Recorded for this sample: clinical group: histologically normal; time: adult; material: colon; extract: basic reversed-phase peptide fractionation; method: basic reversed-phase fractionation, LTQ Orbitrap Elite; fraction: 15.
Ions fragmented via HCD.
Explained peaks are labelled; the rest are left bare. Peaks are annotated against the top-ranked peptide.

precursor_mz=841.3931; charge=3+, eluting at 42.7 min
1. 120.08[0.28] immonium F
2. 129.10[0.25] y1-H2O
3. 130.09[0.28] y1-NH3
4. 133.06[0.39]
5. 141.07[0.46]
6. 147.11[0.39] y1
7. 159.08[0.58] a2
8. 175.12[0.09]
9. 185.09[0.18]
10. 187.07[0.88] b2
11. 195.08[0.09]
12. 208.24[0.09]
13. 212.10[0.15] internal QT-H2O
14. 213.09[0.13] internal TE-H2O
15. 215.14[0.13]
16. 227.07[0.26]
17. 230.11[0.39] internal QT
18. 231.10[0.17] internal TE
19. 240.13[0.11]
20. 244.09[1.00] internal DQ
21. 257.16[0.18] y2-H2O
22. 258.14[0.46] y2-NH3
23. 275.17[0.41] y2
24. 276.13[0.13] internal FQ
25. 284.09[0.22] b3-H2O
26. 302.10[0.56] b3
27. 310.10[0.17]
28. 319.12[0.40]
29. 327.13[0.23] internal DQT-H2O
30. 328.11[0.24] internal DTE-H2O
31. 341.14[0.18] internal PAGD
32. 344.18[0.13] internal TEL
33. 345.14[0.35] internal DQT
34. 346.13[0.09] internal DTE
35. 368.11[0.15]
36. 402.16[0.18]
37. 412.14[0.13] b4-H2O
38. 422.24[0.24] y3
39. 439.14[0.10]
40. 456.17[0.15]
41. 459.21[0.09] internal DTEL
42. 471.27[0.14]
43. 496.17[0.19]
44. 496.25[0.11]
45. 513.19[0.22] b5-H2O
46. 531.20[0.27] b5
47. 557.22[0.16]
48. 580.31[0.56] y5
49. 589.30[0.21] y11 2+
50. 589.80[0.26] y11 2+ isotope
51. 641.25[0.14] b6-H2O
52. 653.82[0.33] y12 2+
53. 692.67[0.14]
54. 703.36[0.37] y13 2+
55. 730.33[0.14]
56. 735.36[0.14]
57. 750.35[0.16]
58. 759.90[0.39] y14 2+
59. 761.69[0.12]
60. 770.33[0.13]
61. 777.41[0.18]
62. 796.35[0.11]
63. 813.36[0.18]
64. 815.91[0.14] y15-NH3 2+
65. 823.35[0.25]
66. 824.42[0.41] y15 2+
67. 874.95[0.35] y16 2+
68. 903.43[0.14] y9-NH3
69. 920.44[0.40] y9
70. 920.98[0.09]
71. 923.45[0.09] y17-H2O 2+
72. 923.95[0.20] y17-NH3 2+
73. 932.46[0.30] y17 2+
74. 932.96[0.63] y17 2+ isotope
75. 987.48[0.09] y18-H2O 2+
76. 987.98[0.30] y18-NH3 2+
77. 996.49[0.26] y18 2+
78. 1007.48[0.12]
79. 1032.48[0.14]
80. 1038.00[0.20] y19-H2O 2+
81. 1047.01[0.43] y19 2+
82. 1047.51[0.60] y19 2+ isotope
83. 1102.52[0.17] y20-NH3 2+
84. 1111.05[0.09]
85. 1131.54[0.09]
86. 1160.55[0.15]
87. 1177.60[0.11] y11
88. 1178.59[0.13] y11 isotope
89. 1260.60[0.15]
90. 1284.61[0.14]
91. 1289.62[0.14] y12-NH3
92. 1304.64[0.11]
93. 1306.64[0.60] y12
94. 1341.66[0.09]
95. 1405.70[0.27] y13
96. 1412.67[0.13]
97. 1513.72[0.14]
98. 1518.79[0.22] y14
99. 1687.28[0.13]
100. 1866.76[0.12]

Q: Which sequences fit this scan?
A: GEDQTQDTELVETRPAGDGTFQK
How sure: very high, 99%
Alternatives: none in contention

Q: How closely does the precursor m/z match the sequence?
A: The calculated m/z is 841.3929, so the error is +0.2 ppm.

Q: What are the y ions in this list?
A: y1, y2, y3, y5, y9, y11, y12, y13, y14, y15, y16, y17, y18 and y19.